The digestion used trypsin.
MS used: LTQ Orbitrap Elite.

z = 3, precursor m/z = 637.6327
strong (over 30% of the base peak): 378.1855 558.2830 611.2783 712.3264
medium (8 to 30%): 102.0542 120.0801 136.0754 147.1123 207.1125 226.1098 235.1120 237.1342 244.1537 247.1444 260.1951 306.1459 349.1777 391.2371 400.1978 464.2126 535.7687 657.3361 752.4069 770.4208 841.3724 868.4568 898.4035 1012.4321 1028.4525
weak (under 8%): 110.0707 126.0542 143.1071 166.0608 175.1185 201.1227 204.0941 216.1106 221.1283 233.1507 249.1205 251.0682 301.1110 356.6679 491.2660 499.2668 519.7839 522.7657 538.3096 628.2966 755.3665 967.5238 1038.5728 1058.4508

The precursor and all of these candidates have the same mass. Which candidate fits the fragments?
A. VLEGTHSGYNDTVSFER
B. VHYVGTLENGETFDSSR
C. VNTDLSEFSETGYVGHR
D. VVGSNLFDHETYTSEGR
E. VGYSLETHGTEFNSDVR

Option B, VHYVGTLENGETFDSSR. Ion types: b and y; matched: 1 for A, 16 for B, 1 for C, 3 for D and 1 for E.

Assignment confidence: very strong
Peak annotations: immonium E 102.0542 | immonium H 110.0707 | immonium F 120.0801 | immonium Y 136.0754 | y1 175.1185 | b2 237.1342 | y5(2+) 306.1459 | y3 349.1777 | y6(2+) 356.6679 | b3 400.1978 | y4 464.2126 | b4 499.2668 | b10(2+) 535.7687 | y5 611.2783 | b6 657.3361 | y6 712.3264 | b7-H2O 752.4069 | b7 770.4208 | y7 841.3724 | y8 898.4035 | y9 1012.4321